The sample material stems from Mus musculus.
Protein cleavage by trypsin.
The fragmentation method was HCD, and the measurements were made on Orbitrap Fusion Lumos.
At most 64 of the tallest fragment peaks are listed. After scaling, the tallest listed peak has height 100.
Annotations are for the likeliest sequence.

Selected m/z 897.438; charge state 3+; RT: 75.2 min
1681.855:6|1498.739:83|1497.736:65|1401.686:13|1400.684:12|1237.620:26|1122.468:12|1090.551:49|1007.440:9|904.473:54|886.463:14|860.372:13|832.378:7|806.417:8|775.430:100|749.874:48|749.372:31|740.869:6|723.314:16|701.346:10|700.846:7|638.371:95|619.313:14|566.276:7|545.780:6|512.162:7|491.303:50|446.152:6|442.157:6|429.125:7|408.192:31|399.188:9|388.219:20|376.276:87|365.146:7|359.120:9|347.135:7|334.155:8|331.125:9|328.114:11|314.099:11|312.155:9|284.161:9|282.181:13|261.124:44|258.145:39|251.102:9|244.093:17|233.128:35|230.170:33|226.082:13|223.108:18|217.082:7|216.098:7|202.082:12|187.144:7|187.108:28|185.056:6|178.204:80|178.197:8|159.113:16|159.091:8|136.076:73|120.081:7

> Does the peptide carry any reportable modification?
Yes. Modification list: a TMT 6/10/11-plex tag on K20.

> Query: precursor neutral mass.
2689.292 Da. Working: subtract the proton mass 1.00728 from the m/z, then multiply by 3.

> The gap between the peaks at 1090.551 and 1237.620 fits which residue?
It works out to 147.069, which fits phenylalanine (F) (residue mass 147.068).

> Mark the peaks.
Imm-F = 120.081 | Imm-Y = 136.076 | Imm-W = 159.091 | int. SV-CO = 159.113 | int. SV = 187.108 | int. SN = 202.082 | int. NE-CO = 216.098 | int. DT = 217.082 | a(2)+ = 223.108 | int. NE-H2O = 226.082 | intact tag = 230.170 | int. PY-CO = 233.128 | int. NE = 244.093 | b(2)+ = 251.102 | int. SVA = 258.145 | int. PY = 261.124 | int. ALP = 282.181 | int. SNE = 331.125 | int. FW = 334.155 | b(3)-H2O+ = 347.135 | int. NED = 359.120 | b(3)+ = 365.146 | y(1)+ = 376.276 | y(4)++ = 388.219 | int. PYF = 408.192 | int. SNED = 446.152 | y(2)+ = 491.303 | y(6)++ = 545.780 | y(7)++ = 619.313 | y(3)+ = 638.371 | y(8)++ = 700.846 | y(8)++ iso1 = 701.346 | int. PYFWE = 723.314 | y(9)++ = 749.372 | y(9)++ iso1 = 749.874 | y(4)+ = 775.430 | int. PYFWEH = 860.372 | y(5)-H2O+ = 886.463 | y(5)+ = 904.473 | y(6)+ = 1090.551 | y(7)+ = 1237.620 | y(8)+ = 1400.684 | y(8)+ iso1 = 1401.686 | y(9)+ = 1497.736 | y(9)+ iso1 = 1498.739 | y(11)+ = 1681.855

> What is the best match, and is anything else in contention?
YSNEDTLSVALPYFWEHFDK[TMT6plex] (very strong, 99%)

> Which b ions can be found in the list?
b2 and b3.

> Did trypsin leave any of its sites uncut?
Zero.